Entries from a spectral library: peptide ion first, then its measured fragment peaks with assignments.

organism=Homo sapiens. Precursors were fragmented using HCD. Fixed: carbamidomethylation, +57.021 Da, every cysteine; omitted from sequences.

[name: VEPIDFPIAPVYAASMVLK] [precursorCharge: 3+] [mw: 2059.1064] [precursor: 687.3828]
mz	Relative intensity	Annotation
102.056	7	Imm-E
120.081	14	Imm-F
129.103	10	y1-H2O
130.087	9	y1-NH3
136.076	52	Imm-Y
141.103	6	int AP-CO
147.113	17	y1
169.098	14	int AP
169.134	93	int PV-CO
183.150	43	int PI-CO
197.129	55	int PV
201.124	61	a2
207.114	8	int YA-CO
211.145	27	int PI
229.119	57	b2
235.109	10	int YA
260.198	18	y2
268.167	8	int APV
282.182	19	int PIA
285.651	8
326.172	64	b3
359.266	11	y3
360.194	17	int PVY
377.713	8
389.187	7	int ASMV
399.707	15
426.236	8
431.231	12	int APVY
437.205	10
445.247	22
460.224	5
473.241	42	int PIDF
490.307	9	y4
502.267	9	int PVYAA
510.296	6
539.804	48	y10++
544.274	8
561.343	8
570.293	17	int PIDFP
573.308	7
575.322	9	y11++
577.340	20	y5
602.279	5
623.286	7
648.377	39	y6
655.388	5
683.378	19	int PIDFPI
701.352	51	b6
719.415	46	y7
720.429	18
726.423	5
736.386	6
754.417	36
798.407	10	b7
819.408	8
882.478	100	y8
911.495	6	b8
950.537	9
981.546	19	y9
982.539	23
1078.599	53	y10
1149.634	12	y11
1359.774	6	y13
1360.782	7	y13 13C
Certainty: firm, 99%

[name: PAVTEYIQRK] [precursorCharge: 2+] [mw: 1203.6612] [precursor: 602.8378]
mz	Relative intensity	Annotation
101.071	4	Imm-Q
102.055	4	Imm-E
110.071	4
120.081	23
129.066	3
129.102	16	y1-H2O
130.086	5	y1-NH3
136.076	17	Imm-Y
141.102	38	a2
143.081	12
145.097	4
147.113	16	y1
155.118	3
157.133	32
158.499	3
162.174	3
167.019	22
169.097	100	b2
169.133	17
171.111	3	int AV
171.149	3
173.092	5
173.128	6
175.087	3
184.645	3
185.129	14
185.164	5
191.084	6
197.128	18
213.087	3
213.160	3
215.138	4
235.108	19
242.150	5	int IQ
268.165	30	b3
303.213	5	y2
351.203	6	b4-H2O
369.216	3	b4
431.273	5	y3
469.759	5
500.799	4
514.257	3
518.798	13	y8++
519.288	5
544.354	7	y4
554.309	7	y9++
688.856	4
697.855	35
707.421	23	y5
758.390	5
781.430	5
791.422	4
795.399	4
809.412	11
836.463	24	y6
851.433	5
895.466	6
918.474	5
920.489	5	y7-NH3
937.509	71	y7
981.578	11
1036.574	33	y8
1047.257	4
1107.609	20	y9
Certainty: firm, 99%

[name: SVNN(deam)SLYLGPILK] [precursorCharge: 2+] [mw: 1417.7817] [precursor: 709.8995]
mz	Relative intensity	Annotation
110.071	5
120.081	10
121.095	4
129.102	8	y1-H2O
134.823	5
135.277	5
136.076	5	Imm-Y
147.113	6	y1
159.101	7
159.113	100	a2
173.128	4
185.445	4
187.107	28	b2
227.102	6
230.077	7	int NN(deam)
240.802	5
258.490	6
260.196	8	y2
268.164	5	int LGP
396.307	5
470.332	9	y4
527.354	50	y5
580.949	5
640.437	30	y6
669.371	9
803.495	28	y7
916.577	26	y8
981.479	9
1003.580	8
1004.586	8
1118.635	27	y10
1203.572	6
1215.655	9	y11-NH3
1232.683	19	y11
Certainty: good, 95%
Lower-ranked matches: SVN(deam)NSLYLGPILK - speculative, 5%